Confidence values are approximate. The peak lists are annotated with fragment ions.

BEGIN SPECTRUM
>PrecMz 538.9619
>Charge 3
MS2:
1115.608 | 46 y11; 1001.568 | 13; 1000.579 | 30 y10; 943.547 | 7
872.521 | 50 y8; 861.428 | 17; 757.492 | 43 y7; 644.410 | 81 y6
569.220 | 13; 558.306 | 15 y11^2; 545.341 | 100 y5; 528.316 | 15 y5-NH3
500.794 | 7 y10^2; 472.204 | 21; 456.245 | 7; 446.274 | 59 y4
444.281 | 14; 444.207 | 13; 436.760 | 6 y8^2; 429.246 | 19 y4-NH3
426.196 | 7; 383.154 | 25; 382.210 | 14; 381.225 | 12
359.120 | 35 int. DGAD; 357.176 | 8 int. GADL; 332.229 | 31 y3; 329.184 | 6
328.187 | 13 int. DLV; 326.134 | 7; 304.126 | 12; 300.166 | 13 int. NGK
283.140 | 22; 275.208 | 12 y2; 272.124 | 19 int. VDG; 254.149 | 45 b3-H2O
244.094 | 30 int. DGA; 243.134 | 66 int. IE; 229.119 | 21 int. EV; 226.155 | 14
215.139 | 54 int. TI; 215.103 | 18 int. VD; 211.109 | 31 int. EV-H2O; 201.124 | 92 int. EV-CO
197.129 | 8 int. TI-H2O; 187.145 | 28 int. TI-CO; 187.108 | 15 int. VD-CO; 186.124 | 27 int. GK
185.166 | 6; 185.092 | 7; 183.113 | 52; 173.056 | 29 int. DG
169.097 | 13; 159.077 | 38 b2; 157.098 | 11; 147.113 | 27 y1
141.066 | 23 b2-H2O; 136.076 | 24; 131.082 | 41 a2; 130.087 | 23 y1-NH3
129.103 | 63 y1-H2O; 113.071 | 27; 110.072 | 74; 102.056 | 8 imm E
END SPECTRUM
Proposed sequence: GTIEVDGADLVVNGKK
Est. probability: 0.99
Competing matches: none in contention
Monoisotopic mass: 1613.8625 Da
Mass error: +0.9 ppm
Matched intensity: 75%
Backbone bonds with an ion: 11 of 15
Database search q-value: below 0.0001
Protein match: Glyceraldehyde-3-phosphate dehydrogenase (gpd-1, P54118)
Residues: 57-72
Species: Neurospora crassa
Measured neutral mass: 1613.864 Da
Order taken from the database: G1-T2, I3-V5, G7-A8

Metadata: Source organism: Neurospora crassa. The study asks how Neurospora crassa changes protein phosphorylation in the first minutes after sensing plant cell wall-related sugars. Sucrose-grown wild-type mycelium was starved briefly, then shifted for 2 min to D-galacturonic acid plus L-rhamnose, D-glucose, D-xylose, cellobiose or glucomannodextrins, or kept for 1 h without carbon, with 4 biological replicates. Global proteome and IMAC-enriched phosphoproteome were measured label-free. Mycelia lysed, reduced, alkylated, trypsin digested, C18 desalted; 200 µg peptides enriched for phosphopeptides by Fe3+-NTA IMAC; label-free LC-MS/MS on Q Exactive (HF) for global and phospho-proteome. Sample conditions: strain: FGSC 2489; genotype: wild type; medium: Vogel's salts, pre-grown on 2% sucrose; treatment: D-galacturonic acid + L-rhamnose; dose: 1 mM each; time: 2 minute. Digestion protease: trypsin.